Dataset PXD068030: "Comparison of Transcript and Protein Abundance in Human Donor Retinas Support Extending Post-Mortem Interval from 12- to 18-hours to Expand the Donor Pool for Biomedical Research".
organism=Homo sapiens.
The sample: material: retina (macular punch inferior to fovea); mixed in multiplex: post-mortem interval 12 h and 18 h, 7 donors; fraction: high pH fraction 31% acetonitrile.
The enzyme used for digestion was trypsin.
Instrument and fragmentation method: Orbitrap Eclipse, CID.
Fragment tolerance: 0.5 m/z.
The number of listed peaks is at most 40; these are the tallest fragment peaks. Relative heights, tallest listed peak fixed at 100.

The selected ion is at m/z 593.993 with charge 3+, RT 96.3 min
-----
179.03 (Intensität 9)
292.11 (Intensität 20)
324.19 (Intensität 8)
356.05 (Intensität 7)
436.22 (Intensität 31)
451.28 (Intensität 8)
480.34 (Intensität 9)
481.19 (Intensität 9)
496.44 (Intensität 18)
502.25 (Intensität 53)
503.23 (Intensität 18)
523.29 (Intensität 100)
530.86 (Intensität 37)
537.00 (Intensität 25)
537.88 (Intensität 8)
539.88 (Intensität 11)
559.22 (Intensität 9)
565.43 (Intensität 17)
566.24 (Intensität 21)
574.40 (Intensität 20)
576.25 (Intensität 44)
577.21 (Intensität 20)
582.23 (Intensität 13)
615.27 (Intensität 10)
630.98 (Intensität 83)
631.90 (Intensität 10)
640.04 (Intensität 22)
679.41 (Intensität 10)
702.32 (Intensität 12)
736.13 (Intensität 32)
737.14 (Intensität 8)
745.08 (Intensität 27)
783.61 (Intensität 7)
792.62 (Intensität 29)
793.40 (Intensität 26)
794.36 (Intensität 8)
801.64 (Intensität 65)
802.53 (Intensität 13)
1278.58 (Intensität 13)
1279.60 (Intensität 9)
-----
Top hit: (tmtpro)-FNIGGPTSSIPILC(cam) (prob. 99%)
Modified residues: a TMTpro tag on the N-terminus and carbamidomethylation on C14; Share of listed intensity explained: 58%; From protein: Retinol-binding protein 3 (RBP3, P10745); Species: Homo sapiens; Neutral mass: 1778.957 Da; Stretches of unproven order: F1-N2, I3-T7, P11-I12
Explained peaks: 179.03: y1, 292.11: y2, 496.44: b7++, 502.25: y4, 503.23: y4 13C, 530.86: b8-H2O++, 539.88: b8++, 566.24: b2, 574.40: b9-H2O++, 615.27: y5, 630.98: b10-H2O++, 640.04: b10++, 679.41: b3 or b11-H2O++, 702.32: y6, 736.13: b12-H2O++, 745.08: b12++, 792.62: b13-H2O++, 801.64: b13++, 1278.58: b10, 1279.60: b10 13C